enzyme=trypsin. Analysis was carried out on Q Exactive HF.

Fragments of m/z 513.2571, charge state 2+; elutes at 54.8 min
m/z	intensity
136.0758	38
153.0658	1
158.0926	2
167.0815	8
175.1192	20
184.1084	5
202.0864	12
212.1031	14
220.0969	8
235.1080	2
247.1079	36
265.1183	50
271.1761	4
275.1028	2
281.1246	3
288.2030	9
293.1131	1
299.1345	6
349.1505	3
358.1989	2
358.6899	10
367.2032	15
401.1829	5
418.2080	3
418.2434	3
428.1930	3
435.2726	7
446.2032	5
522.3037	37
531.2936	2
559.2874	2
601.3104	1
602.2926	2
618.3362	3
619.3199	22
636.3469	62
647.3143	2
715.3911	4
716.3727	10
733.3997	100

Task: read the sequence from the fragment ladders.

Precursor: m/z 513.2571; charge: 2+; neutral mass: 1024.500 Da.

Start at 19.018 (water plus a proton) and follow the y series from the C-terminus:
y1 175.1192: +156.1014 = R
y2 288.2030: +113.0838 = L/I
y3 435.2726: +147.0696 = F
y4 522.3037: +87.0311 = S
y5 636.3469: +114.0432 = N
y6 733.3997: +97.0528 = P
Gap between the last y ion and the whole peptide (MH+): 292.11 = a gap, perhaps E + Y

Putting the steps together: (292.11 Da)PNSFLR. This is not a full sequence. I and L are not distinguished.

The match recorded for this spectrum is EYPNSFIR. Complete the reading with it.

292.11: EY, 292.106 by calculation
Total: 1024.498 Da calculated, 1024.500 Da from the precursor.

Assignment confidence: very strong, 99%
Interpreted peaks: imm. Y (136.0758); y1-NH3 (158.0926); y1 (175.1192); internal-PN-CO (184.1084); internal-PN (212.1031); internal-SF (235.1080); a2 (265.1183); y2-NH3 (271.1761); b2-H2O (275.1028); internal-PNS-H2O (281.1246); y2 (288.2030); b2 (293.1131); internal-PNS (299.1345); internal-NSF (349.1505); y6-H2O 2+ (358.1989); y6-NH3 2+ (358.6899); y6 2+ (367.2032); y3-NH3 (418.2434); y3 (435.2726); internal-PNSF (446.2032); y4 (522.3037); internal-PNSFI (559.2874); y5-H2O (618.3362); y5-NH3 (619.3199); y5 (636.3469); y6-H2O (715.3911); y6-NH3 (716.3727); y6 (733.3997)